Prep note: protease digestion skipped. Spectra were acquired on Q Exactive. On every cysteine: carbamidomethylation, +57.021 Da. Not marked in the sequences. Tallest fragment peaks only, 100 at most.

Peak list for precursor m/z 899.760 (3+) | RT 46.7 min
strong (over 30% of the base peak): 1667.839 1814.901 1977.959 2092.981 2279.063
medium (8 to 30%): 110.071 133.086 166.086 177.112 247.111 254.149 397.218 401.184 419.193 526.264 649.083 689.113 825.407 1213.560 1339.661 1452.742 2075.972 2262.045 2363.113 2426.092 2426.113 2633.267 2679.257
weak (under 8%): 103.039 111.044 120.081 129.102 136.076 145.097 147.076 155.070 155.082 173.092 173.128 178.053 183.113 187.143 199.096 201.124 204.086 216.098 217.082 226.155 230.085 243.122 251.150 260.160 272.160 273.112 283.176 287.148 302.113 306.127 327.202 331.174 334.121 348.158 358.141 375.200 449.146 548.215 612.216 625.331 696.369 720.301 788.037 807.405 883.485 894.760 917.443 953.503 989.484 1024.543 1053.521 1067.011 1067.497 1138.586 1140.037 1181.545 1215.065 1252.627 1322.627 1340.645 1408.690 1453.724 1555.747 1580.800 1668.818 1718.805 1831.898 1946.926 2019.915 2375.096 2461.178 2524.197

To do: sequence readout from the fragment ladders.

The precursor appears at m/z 899.760 with charge 3+; its neutral mass is 2696.258 Da.

y ladder, read from the C-terminal end, beginning with water plus a proton (19.018):
y1 147.076: +128.058 = Q
y2 260.160: +113.084 = L/I
y3 397.218: +137.058 = H
y4 526.264: +129.046 = E
y5 625.331: +99.067 = V
y6 696.369: +71.038 = A
y7 825.407: +129.038 = E
y8 953.503: +128.096 = K
y9 1024.543: +71.040 = A
y10 1138.586: +114.043 = N
y11 1252.627: +114.041 = N
y12 1339.661: +87.034 = S
y13 1452.742: +113.081 = L/I
y14 1580.800: +128.058 = Q
y15 1667.839: +87.039 = S
y16 1814.901: +147.062 = F
y17 1977.959: +163.058 = Y
y18 2092.981: +115.022 = D
y19 2279.063: +186.082 = W
y20 2426.113: +147.050 = M(+15.99)
Step from the final y ion to the whole peptide (MH+): 271.15 = a gap, not read here

The b series is read from the N-terminus and starts from a proton (1.007):
b2 173.092: +172.085 = a gap consistent with A + T
b3 272.160: +99.068 = V
b4 419.193: +147.033 = M(+15.99)
b6 720.301: +301.108 = a gap consistent with D + W

Partial sequence: [172.085]VM[Oxidation]WDYFSQLSNNAKEAVEHLQ. L stands for leucine or isoleucine, which have the same mass.

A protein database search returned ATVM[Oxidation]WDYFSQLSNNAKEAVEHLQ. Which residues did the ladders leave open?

- AT: calculated 172.085, observed 172.085
Its calculated mass is 2696.254 Da, and the precursor gives 2696.258.

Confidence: 99%
Fragment assignments: Imm-H 110.071, Imm-F 120.081, Imm-Y 136.076, a2 145.097, y1 147.076, b2-H2O 155.082, b2 173.092, int TV-CO 173.128, int TV-H2O 183.113, int TV 201.124, int SQ 216.098, int VM[Oxidation] 247.111, int HL 251.150, b3-H2O 254.149, y2 260.160, b3 272.160, int WD 302.113, int M[Oxidation]W-CO 306.127, int M[Oxidation]W 334.121, int TVM[Oxidation] 348.158, y3 397.218, b4-H2O 401.184, b4 419.193, int M[Oxidation]WD 449.146, y4 526.264, int VM[Oxidation]WD 548.215, int M[Oxidation]WDY 612.216, y5 625.331, y6 696.369, b6 720.301, y7-H2O 807.405, y7 825.407, y8 953.503, y17^2+ 989.484, y9 1024.543, y10 1138.586, y19^2+ 1140.037, y20^2+ 1213.560, y11 1252.627, y12-NH3 1322.627, y12 1339.661, y13 1452.742, y14 1580.800, y15 1667.839, y16 1814.901, y17 1977.959, y18-NH3 2075.972, y18 2092.981, y19-NH3 2262.045, y19 2279.063, y20 2426.113, y21-CH4SO 2461.178